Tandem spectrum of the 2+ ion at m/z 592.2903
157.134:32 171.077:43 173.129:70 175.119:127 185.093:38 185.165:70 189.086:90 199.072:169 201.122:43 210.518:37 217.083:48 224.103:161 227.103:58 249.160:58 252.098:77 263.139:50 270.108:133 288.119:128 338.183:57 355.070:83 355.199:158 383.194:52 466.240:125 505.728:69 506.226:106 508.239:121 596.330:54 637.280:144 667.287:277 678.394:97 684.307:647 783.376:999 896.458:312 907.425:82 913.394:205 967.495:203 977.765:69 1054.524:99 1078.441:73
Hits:
1) ESALVW[Dioxidation]QYR [0.90]
PTMs: dioxidation on W6; Molecular formula: C53H78N14O17; Calculated monoisotopic mass: 1182.5669 Da; Intensity explained: 63%; Bond coverage: 8 of 8; Protein: Probable alpha,alpha-trehalose-phosphate synthase [UDP-forming] 7 (TPS7, Q9LMI0); Residues: 699-707; Taxon: Arabidopsis thaliana; Order taken from the database: none
Fragment assignments:
157.134 32 ?
171.077 43 ?
173.129 70 ?
175.119 127 y1
185.093 38 ?
185.165 70 ?
189.086 90 a2
199.072 169 b2-18
201.122 43 ?
210.518 37 ?
217.083 48 b2
224.103 161 ?
227.103 58 ?
249.160 58 ?
252.098 77 ?
263.139 50 ?
270.108 133 b3-18
288.119 128 b3
338.183 57 y2
355.070 83 ?
355.199 158 ?
383.194 52 b4-18
466.240 125 y3
505.728 69 ?
506.226 106 ?
508.239 121 ?
596.330 54 ?
637.280 144 ?
667.287 277 y4-17
678.394 97 ?
684.307 647 y4
783.376 999 y5
896.458 312 y6
907.425 82 ?
913.394 205 ?
967.495 203 y7
977.765 69 ?
1054.524 99 y8
1078.441 73 ?

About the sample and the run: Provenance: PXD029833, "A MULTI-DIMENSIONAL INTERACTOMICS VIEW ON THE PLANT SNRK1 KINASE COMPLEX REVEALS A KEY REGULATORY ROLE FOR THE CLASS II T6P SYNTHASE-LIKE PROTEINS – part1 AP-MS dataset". The sample was prepared from Arabidopsis thaliana. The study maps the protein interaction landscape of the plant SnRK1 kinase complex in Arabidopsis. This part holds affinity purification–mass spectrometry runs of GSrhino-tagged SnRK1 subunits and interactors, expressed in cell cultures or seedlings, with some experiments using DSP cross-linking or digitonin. The protein sample was treated with trypsin for digestion.